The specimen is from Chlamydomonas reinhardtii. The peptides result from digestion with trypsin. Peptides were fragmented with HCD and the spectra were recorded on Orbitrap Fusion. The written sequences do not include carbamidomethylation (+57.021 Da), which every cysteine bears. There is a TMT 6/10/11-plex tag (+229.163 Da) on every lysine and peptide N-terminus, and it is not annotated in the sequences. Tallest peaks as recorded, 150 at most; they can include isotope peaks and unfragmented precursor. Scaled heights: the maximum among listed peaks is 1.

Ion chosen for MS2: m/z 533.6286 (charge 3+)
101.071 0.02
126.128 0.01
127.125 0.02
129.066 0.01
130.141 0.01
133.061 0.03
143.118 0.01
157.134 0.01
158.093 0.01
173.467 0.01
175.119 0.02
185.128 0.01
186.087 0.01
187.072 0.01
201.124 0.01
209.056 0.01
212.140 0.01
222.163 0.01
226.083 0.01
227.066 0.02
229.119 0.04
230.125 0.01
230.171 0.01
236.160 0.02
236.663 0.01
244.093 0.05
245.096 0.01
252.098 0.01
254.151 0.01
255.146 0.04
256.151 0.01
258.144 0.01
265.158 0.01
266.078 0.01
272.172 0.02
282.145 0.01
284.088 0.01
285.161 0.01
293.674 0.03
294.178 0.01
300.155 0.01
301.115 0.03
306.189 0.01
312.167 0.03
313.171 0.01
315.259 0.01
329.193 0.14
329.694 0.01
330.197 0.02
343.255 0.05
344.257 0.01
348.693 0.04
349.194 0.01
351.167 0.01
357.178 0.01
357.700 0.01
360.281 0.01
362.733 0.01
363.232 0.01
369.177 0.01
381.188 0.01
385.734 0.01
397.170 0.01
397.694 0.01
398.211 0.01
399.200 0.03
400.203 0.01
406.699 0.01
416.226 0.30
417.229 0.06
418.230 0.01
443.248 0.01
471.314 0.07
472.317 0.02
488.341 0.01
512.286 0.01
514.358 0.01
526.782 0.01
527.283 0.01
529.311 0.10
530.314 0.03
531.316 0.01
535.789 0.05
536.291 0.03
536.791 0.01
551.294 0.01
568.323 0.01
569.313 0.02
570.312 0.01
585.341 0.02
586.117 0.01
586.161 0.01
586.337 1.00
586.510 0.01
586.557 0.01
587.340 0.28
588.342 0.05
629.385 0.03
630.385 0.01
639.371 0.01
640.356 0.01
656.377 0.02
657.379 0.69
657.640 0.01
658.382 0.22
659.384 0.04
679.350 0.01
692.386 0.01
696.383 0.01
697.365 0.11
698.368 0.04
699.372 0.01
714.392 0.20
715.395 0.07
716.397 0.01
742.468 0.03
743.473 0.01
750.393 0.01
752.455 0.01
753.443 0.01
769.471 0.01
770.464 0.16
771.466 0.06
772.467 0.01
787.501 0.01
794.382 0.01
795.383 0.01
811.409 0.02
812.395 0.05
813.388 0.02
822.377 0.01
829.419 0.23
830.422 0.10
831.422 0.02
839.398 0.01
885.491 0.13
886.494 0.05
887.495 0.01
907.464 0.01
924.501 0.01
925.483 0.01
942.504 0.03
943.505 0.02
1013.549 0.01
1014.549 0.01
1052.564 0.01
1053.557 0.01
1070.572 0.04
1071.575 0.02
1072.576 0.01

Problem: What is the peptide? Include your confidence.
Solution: LQDALDQGLSGPR
How sure: 0.99
Alternative assignments: nothing close

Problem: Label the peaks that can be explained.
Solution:
175.119  y1
272.172  y2
329.193  y3
416.226  y4
529.311  y5
265.158  y5++
714.392  y7
357.700  y7++
829.419  y8
942.504  y9
343.255  b1
471.314  b2
586.337  b3
657.379  b4
770.464  b5
885.491  b6
1013.549  b7
1070.572  b8
158.093  y1-NH3
255.146  y2-NH3
312.167  y3-NH3
399.200  y4-NH3
512.286  y5-NH3
696.383  y7-H2O
697.365  y7-NH3
348.693  y7-H2O++
811.409  y8-H2O
812.395  y8-NH3
406.699  y8-NH3++
924.501  y9-H2O
925.483  y9-NH3
569.313  b3-NH3
639.371  b4-H2O
640.356  b4-NH3
752.455  b5-H2O
753.443  b5-NH3
1052.564  b8-H2O
315.259  a1
629.385  a4
742.468  a5
157.134  int AL-CO
185.128  int AL
186.087  int QG
187.072  int DA
201.124  int LS
229.119  int LD
244.093  int QD
258.144  int GLS
300.155  int DAL
301.115  int DQG
357.178  int LDQ
101.071  Imm-Q
230.171  whole tag
126.128  reporter ion
127.125  reporter ion
130.141  reporter ion
245.096  int QD 13C
256.151  y2-NH3 13C
313.171  y3-NH3 13C
330.197  y3 13C
344.257  b1 13C
349.194  y7-H2O++ 13C
400.203  y4-NH3 13C
417.229  y4 13C
418.230  y4 13C2
472.317  b2 13C
530.314  y5 13C
531.316  y5 13C2
570.312  b3-NH3 13C
587.340  b3 13C
588.342  b3 13C2
630.385  a4 13C
658.382  b4 13C
659.384  b4 13C2
698.368  y7-NH3 13C
699.372  y7-NH3 13C2
715.395  y7 13C
716.397  y7 13C2
743.473  a5 13C
771.466  b5 13C
772.467  b5 13C2
830.422  y8 13C
831.422  y8 13C2
886.494  b6 13C
887.495  b6 13C2
943.505  y9 13C
1014.549  b7 13C
1071.575  b8 13C
1072.576  b8 13C2

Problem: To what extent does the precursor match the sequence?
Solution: Theoretical m/z 533.6282; mass error +0.8 ppm.

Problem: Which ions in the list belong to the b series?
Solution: b1, b2, b3, b4, b5, b6, b7 and b8.

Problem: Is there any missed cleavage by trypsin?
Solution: No missed cleavages.

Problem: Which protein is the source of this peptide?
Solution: Ion transport domain-containing protein (CHLRE_10g434600v5, A0A2K3DA34), residues 1713 to 1725.